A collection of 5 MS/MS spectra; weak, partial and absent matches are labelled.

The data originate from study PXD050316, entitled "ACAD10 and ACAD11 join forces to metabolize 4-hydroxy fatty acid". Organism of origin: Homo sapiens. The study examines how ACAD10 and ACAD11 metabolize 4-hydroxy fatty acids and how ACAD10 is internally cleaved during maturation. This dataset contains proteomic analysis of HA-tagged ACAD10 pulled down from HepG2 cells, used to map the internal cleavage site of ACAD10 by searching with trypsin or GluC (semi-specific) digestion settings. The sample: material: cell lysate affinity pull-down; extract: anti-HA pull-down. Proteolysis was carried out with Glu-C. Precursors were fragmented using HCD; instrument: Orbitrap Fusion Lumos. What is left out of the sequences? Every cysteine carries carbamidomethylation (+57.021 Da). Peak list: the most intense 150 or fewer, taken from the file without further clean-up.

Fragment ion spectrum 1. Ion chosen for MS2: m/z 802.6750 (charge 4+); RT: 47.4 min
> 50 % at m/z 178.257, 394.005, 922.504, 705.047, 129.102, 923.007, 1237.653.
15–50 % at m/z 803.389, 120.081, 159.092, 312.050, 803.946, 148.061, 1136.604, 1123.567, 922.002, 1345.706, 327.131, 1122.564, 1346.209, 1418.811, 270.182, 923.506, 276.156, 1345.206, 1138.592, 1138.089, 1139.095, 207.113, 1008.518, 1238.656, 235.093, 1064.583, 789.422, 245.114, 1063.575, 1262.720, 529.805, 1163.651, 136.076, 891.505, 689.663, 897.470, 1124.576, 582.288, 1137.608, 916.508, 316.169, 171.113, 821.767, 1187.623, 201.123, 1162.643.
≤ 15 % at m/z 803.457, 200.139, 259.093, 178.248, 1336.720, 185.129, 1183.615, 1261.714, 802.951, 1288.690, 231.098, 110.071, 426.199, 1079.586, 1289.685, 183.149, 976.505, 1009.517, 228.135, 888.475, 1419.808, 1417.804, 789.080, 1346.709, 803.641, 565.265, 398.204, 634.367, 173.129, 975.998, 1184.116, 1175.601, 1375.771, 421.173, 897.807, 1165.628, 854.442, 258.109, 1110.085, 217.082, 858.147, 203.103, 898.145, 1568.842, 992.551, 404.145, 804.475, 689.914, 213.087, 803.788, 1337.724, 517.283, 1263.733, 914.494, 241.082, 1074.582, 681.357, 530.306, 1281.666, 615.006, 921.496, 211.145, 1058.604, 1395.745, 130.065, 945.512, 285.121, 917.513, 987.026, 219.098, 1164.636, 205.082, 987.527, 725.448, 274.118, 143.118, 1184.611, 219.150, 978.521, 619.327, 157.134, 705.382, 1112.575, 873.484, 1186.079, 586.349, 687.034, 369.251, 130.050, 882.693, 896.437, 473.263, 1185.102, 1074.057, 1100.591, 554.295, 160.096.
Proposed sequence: FSSGLKGMSLNLEPDNVGVVVFGNDKLIKE isolated at M+1 (prob. 90%)
Mods: none
Monoisotopic mass: 3205.6693 Da
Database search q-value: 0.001
Protein: ATP synthase F(1) complex subunit alpha, mitochondrial (ATP5F1A, P25705)
Peak labels:
120.08	imm(F)
130.05	y1-H2O
148.06	y1
207.11	a2
276.16	y2
615.01	y17³⁺
873.48	y16²⁺
916.51	y8
917.51	y8 isotope
922.00	y17²⁺
922.50	y17²⁺ isotope
923.01	y17²⁺ 2nd isotope
923.51	y17²⁺ 3rd isotope
1008.52	b10
1009.52	b10 isotope
1063.58	y9
1064.58	y9 isotope
1122.56	b11
1123.57	b11 isotope
1124.58	b11 2nd isotope
1162.64	y10
1163.65	y10 isotope
1261.71	y11
1262.72	y11 isotope
1263.73	y11 2nd isotope
1417.80	y13
1418.81	y13 isotope
1419.81	y13 2nd isotope

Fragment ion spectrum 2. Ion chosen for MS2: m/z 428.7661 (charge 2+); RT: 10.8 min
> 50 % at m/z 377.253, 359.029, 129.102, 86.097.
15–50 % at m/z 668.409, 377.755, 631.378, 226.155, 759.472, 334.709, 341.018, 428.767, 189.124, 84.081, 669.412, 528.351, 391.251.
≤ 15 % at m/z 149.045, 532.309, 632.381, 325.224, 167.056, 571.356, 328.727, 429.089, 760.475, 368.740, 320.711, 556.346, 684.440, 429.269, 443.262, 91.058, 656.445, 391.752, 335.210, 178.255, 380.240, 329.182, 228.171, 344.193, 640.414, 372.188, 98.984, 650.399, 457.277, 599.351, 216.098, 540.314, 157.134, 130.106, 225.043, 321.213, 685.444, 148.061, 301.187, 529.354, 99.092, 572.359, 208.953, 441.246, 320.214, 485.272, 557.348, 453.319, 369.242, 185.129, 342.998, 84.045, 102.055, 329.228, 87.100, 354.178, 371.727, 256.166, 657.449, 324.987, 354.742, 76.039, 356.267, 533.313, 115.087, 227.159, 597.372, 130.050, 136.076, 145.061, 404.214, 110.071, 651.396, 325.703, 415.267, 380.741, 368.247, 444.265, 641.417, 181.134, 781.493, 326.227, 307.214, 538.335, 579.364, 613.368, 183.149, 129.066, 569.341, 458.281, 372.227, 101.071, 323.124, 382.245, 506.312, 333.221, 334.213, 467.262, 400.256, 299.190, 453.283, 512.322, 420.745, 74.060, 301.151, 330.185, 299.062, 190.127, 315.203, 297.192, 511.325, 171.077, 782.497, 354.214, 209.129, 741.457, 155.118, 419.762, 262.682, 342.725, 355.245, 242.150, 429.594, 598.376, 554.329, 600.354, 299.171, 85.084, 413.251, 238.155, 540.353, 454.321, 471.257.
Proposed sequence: PKVKSGAIG (prob. 99%)
Mods: none
Monoisotopic mass: 855.5178 Da
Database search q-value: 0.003
Protein: Dimethyladenosine transferase (DIMT1, Q9UNQ2)
Peak labels:
76.04	y1
84.08	imm(K-NH3)
85.08	imm(K-NH3) isotope
86.10	imm(L/I)
87.10	imm(L/I) isotope
189.12	y2
190.13	y2 isotope
209.13	b2-NH3
216.10	int SGA
226.16	b2
227.16	b2 isotope
242.15	y3-H2O
297.19	int VKS-H2O
299.17	y4-H2O
299.19	b6²⁺
307.21	b3-H2O
315.20	int VKS
325.22	b3
325.70	b7-H2O²⁺
326.23	b3 isotope
329.18	int SGAI
330.19	int SGAI isotope
334.71	b7²⁺
335.21	b7²⁺ isotope
344.19	int KSGA
356.27	int KVK
371.73	y8-NH3²⁺
372.23	int VKSG
380.24	y8²⁺
380.74	y8²⁺ isotope
382.25	b8-H2O²⁺
391.25	b8²⁺
391.75	b8²⁺ isotope
404.21	y5
419.76	p-H2O²⁺
428.77	p²⁺
429.27	p²⁺ isotope
453.32	b4
454.32	b4 isotope
532.31	y6
533.31	y6 isotope
540.35	b5
579.36	b6-H2O
597.37	b6
598.38	b6 isotope
613.37	y7-H2O
631.38	y7
632.38	y7 isotope
640.41	a7
641.42	a7 isotope
650.40	b7-H2O
651.40	b7-H2O isotope
668.41	b7
669.41	b7 isotope
741.46	y8-H2O
759.47	y8
760.48	y8 isotope
781.49	b8
782.50	b8 isotope

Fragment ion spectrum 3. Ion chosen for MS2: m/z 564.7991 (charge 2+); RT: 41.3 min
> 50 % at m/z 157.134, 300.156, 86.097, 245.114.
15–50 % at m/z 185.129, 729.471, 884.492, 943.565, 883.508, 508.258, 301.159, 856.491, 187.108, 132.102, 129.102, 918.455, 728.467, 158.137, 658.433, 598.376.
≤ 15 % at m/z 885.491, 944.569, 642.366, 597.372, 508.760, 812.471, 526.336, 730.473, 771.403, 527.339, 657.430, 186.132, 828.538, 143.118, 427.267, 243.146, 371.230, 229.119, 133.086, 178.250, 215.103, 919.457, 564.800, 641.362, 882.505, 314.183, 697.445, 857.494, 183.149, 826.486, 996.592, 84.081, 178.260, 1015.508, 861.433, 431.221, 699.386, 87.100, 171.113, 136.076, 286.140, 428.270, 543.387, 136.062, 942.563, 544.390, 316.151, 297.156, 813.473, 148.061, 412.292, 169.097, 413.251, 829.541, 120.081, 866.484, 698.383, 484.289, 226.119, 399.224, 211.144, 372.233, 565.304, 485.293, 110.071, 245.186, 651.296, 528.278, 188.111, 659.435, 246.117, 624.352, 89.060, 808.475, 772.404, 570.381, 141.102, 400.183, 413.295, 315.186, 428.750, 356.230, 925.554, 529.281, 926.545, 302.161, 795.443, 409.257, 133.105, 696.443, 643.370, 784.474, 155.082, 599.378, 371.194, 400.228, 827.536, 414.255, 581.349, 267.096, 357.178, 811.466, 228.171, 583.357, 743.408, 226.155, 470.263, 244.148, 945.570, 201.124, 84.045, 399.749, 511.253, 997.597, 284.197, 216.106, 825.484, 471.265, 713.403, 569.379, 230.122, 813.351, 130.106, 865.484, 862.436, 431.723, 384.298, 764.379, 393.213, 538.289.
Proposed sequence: none found

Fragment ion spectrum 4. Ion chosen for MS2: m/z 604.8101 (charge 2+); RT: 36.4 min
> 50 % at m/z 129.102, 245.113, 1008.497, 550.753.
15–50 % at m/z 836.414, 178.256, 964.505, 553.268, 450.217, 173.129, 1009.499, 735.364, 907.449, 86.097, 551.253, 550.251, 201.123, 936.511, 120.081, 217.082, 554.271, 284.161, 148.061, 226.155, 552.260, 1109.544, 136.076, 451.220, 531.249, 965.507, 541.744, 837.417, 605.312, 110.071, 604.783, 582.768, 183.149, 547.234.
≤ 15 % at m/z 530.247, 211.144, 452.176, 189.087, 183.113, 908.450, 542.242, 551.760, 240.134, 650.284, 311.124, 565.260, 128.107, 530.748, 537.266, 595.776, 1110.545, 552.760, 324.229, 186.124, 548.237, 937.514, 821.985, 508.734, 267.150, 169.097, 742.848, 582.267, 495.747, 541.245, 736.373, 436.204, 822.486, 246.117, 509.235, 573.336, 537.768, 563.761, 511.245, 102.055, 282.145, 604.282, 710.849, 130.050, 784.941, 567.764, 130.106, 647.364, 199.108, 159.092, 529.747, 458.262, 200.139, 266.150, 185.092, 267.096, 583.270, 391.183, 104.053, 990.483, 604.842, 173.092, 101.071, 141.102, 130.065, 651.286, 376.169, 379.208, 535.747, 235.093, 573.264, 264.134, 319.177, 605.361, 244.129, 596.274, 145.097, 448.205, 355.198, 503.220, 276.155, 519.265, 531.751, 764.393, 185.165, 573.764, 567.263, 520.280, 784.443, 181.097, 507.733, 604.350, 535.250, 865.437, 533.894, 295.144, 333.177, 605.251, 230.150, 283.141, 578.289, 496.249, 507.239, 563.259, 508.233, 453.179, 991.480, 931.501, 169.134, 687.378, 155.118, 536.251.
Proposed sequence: not identified

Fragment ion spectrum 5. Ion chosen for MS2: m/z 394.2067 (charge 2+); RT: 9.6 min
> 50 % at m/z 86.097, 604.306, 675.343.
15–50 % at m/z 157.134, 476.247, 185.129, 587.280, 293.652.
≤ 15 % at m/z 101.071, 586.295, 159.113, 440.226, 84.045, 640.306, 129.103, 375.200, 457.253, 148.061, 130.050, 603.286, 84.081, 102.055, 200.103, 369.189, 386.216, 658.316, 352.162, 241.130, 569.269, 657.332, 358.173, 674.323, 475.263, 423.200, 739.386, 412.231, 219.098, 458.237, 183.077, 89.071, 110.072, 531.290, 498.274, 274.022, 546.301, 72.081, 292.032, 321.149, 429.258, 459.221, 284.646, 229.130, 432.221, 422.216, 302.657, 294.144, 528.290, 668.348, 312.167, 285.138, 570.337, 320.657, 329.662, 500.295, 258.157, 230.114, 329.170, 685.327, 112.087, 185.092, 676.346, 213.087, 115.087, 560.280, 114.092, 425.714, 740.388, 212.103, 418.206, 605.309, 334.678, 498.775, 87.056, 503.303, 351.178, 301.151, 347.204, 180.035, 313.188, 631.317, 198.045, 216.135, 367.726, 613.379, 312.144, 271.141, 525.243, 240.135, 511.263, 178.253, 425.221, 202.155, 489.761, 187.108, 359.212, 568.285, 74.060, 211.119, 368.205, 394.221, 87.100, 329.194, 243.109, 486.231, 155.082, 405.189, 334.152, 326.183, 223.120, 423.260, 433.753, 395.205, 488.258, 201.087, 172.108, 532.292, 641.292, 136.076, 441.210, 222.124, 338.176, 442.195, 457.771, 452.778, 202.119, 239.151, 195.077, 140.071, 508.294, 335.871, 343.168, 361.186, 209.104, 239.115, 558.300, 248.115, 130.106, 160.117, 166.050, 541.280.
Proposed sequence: LAGNAARD (prob. 40%) or LAYQVHG (prob. 15%)
More than one peptide fits the precursor and some of the fragments.
Peak labels under the best match:
86.10	imm(L/I)
87.06	imm(N)
87.10	imm(L/I) isotope
112.09	imm(R-NH3)
157.13	a2
185.13	b2
243.11	int AGN
361.19	y3
432.22	y4
603.29	y6
674.32	y7